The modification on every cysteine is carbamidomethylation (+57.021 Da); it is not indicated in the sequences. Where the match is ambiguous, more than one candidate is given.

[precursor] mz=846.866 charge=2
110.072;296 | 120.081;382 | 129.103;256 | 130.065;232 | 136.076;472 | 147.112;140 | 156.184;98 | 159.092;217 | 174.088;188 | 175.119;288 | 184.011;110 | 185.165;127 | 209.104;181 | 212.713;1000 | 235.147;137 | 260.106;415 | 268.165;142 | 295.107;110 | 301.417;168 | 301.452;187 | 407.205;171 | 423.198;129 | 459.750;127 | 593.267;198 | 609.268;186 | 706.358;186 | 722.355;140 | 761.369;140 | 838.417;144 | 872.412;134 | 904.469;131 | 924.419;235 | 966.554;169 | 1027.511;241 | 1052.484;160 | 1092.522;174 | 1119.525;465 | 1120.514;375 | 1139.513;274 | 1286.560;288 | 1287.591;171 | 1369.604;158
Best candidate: VCM[Oxidation]FSQW[Dioxidation]IADTMR 90%
Modified residues: oxidation on M3 and dioxidation on W7; Calculated monoisotopic mass: 1691.7106 Da; Explained intensity: 29%; Bonds covered: 9 of 12; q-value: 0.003
Peak identities: y1 +R at 175.119, y3 +TM at 407.205, y5 +AD at 593.267, y6 +I at 706.358, y7 +W[Dioxidation] at 924.419, y8 +Q at 1052.484, y9 +S at 1139.513, y10 +F at 1286.560, b2 +VC at 260.106, imm F at 120.081, imm W at 159.092

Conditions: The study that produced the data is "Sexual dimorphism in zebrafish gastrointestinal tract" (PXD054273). Sample species: Danio rerio. GI tract homogenized in 1% SDS with sonication; proteins run ~2 cm into 12% SDS-PAGE, in-gel reduction, alkylation and trypsin digestion; peptides extracted with formic acid/acetonitrile; label-free LC-MS/MS on Q Exactive HF. Sample details: material: gastrointestinal tract. Protease for the digest: trypsin. How were the spectra acquired? On Q Exactive HF, using HCD.